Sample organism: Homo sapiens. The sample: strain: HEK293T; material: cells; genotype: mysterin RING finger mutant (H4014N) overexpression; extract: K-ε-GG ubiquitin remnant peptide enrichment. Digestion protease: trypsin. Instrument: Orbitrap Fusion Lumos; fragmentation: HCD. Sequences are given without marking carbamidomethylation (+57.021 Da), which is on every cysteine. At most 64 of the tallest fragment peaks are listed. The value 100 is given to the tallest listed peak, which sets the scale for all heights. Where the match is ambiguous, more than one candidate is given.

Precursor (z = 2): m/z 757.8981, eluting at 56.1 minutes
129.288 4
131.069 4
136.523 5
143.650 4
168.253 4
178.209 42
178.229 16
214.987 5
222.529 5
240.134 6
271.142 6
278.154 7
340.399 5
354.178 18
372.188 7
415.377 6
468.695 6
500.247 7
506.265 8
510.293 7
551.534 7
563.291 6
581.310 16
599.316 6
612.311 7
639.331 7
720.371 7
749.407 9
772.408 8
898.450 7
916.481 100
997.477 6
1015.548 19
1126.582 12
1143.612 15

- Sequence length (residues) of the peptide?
  Its length is 12 residues.

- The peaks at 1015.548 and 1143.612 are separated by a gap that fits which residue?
  For a gap of 128.064, the match is glutamine (Q), with residue mass 128.059.

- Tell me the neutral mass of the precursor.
  A neutral mass of 1513.782 Da follows from (m/z − 1.00728) × 2.

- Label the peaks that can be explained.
  278.15 (y2 +MK), 506.27 (y4 +VE), 916.48 (y8), 1015.55 (y9 +V), 1143.61 (y10 +Q), 372.19 (b2 +EK(+114.04)), 500.25 (b3 +Q), 599.32 (b4 +V), 1126.58 (y10-NH3), 354.18 (b2-H2O), 581.31 (b4-H2O), 510.29 (PVDVV internal), 639.33 (PVDVVE internal)

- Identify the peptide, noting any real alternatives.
  EK(+114.04)QVPVDVVEMK, 99%

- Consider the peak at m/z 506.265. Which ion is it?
  Peak m/z 506.265 -> y4: the last 4 residues (VEMK), charge 1+.

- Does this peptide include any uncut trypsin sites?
  None.

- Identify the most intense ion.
  The ion observed at m/z 916.481 is y8. It represents the last 8 residues (PVDVVEMK), charge 1+.

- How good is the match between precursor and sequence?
  The error is +0.4 ppm, given a calculated m/z of 757.8978.